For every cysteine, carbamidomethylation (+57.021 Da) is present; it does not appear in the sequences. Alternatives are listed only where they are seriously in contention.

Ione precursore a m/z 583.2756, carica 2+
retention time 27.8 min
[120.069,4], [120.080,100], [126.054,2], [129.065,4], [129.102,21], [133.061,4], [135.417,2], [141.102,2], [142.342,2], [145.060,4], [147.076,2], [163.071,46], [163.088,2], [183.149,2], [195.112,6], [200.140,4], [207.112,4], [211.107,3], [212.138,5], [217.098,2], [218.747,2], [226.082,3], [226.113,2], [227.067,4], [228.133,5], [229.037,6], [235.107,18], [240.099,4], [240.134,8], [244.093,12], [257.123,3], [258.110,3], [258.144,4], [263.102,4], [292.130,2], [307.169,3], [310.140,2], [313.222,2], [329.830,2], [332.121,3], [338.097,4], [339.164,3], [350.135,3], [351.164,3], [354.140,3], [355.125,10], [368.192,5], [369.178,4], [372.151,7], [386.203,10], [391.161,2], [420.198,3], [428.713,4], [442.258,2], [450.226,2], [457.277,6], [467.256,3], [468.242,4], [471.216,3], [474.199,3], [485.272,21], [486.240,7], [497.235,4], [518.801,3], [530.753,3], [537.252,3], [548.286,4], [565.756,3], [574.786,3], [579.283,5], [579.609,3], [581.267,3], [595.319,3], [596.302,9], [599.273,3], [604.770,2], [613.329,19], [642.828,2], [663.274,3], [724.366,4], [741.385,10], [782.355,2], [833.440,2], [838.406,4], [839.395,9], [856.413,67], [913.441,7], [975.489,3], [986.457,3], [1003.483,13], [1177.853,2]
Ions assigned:
imm F	120.080
y2-H2O+	145.060
y2+	163.071
int QV-CO	200.140
int FS-CO	207.112
int FS-H2O	217.098
int QV	228.133
int FS	235.107
int EQ-H2O	240.099
b2-H2O+	240.134
int QD	244.093
int QQ	257.123
int EQ	258.110
b2+	258.144
int DF	263.102
y3-H2O+	292.130
b5++	307.169
y3+	310.140
int DFS-H2O	332.121
int DFS	350.135
b3-H2O+	368.192
b3-NH3+	369.178
int QQD	372.151
b3+	386.203
int QDF	391.161
b7-NH3++	420.198
b7++	428.713
a4+	457.277
b4-H2O+	467.256
b4-NH3+	468.242
int VQQD	471.216
b4+	485.272
b9-NH3++	537.252
b5-H2O+	595.319
b5-NH3+	596.302
b5+	613.329
y6-H2O+	663.274
b6-NH3+	724.366
b6+	741.385
b7-H2O+	838.406
b7-NH3+	839.395
b7+	856.413
a8+	975.489
b8-NH3+	986.457
b8+	1003.483
Peptide: KEQVQQDFSG
Reliability: secure, 99%
Alternatives: -
Elemental formula: C49H76N14O19; Mass error: -3.8 ppm; Intensity explained: 73%; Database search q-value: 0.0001; Protein match: Ankyrin-2 (ANK2, Q01484); Location: 3746-3755; Observed mass: 1164.537 Da

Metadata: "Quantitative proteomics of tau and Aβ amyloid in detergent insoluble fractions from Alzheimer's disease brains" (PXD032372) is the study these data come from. Taxon: Homo sapiens. Sample details: material: frontal cortex; clinical group: Alzheimer's disease. Cleaved with Lys-N. Fragmentation was carried out by HCD, with Orbitrap Eclipse as the instrument.